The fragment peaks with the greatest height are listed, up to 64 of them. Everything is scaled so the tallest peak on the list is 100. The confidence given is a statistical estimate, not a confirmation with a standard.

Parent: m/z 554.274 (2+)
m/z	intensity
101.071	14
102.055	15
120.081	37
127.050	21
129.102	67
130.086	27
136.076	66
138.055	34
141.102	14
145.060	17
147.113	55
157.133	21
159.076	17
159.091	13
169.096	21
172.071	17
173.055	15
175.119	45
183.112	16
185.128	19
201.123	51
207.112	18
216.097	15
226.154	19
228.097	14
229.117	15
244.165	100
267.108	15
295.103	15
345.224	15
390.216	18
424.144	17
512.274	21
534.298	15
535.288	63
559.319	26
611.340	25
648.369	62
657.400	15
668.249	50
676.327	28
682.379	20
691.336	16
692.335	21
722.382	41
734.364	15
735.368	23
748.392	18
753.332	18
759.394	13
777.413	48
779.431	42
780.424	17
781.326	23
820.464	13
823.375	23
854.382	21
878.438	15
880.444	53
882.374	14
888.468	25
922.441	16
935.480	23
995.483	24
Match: GN[+0.9840]GTELSGFPK
Probability correct: 90%
Lower-ranked matches: GNGTELSGFPK via the M+1 peak (prob. 5%)
Modified residues: deamidation on N2
Chemical formula: C48H74N12O18
Calculated mass: 1106.5244 Da
Matched intensity: 33%
Bond coverage: 6 of 10
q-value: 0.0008
Protein match: Cytochrome c4 (VC_0112, Q9KVM9)
Residues: 161-171
Peak identities for the leading candidate: imm E 102.055, imm F 120.081, y1-H2O 129.102, y1-NH3 130.086, a2 145.060, y1 147.113, b2 173.055, y2-H2O 226.154, y2 244.165, y5 535.288, y6 648.369, y7-H2O 759.394, y7 777.413, y9 935.480

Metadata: The origin of the sample is Vibrio cholerae O1 biovar El Tor str. N16961. Protein digestion was performed with trypsin. The fragmentation method was HCD, and the measurements were made on Q Exactive Plus.